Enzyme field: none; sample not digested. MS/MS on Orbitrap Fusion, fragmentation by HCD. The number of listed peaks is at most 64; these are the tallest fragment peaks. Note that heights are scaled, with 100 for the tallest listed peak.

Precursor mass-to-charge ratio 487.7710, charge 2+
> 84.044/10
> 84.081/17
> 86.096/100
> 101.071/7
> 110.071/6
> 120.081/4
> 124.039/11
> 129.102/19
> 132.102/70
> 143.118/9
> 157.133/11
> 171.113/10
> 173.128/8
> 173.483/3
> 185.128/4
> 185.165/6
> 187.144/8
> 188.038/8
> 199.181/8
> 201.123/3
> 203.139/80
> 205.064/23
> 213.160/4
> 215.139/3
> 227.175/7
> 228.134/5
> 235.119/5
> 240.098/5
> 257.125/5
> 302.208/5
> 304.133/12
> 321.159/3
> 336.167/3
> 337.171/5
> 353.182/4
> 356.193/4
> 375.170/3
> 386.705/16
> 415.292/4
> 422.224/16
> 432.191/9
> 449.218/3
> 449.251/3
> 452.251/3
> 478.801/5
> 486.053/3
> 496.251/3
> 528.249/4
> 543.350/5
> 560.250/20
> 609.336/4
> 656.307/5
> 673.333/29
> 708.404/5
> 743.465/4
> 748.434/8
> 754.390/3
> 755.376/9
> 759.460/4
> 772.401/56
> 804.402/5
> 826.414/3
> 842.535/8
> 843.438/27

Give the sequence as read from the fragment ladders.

Converting the precursor at m/z 487.7710 (2+) to neutral mass gives 973.527 Da.

y ions: C-terminus first, starting mass water plus a proton (19.018):
y1 132.102: +113.084 = L/I
y2 203.139: +71.037 = A
y3 302.208: +99.069 = V
y4 415.292: +113.084 = L/I
y5 543.350: +128.058 = Q
Last y -> MH+ (whole peptide): 431.18 = a gap of unknown composition

b series read N-terminus first; origin at a proton (1.007):
b2 205.064: +204.057 = a gap, perhaps C + T, or G + M(+15.99)
b3 304.133: +99.069 = V
b4 432.191: +128.058 = Q
b5 560.250: +128.059 = Q
b6 673.333: +113.083 = L/I
b7 772.401: +99.068 = V
b8 843.438: +71.037 = A
From: last b ion; to: whole peptide (MH+ - H2O); difference: 113.09 = L/I

What the steps support is [204.057 Da]VQQLVAL; they leave the rest open. I and L are not distinguished.

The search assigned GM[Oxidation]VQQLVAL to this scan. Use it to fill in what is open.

204.057 = GM[Oxidation] (calculated 204.057)
Its calculated mass is 973.527 Da, and the precursor gives 973.527.

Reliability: firm
Fragment ions:
imm(Q-NH3)	84.044
imm(L/I)	86.096
imm(Q)	101.071
y1	132.102
internal-VA-CO	143.118
internal-VA	171.113
y2-H2O	185.128
internal-LV-CO	185.165
y2	203.139
b2	205.064
internal-LV	213.160
internal-VQ	228.134
internal-QQ	257.125
y3	302.208
b3	304.133
internal-VQQ	356.193
internal-M[Oxidation]VQ	375.170
y4	415.292
b4	432.191
b5-CH4SO	496.251
y5	543.350
b5	560.250
b6-CH4SO	609.336
b6-NH3	656.307
b6	673.333
b7-CH4SO	708.404
b7-H2O	754.390
b7-NH3	755.376
b7	772.401
b8-NH3	826.414
b8	843.438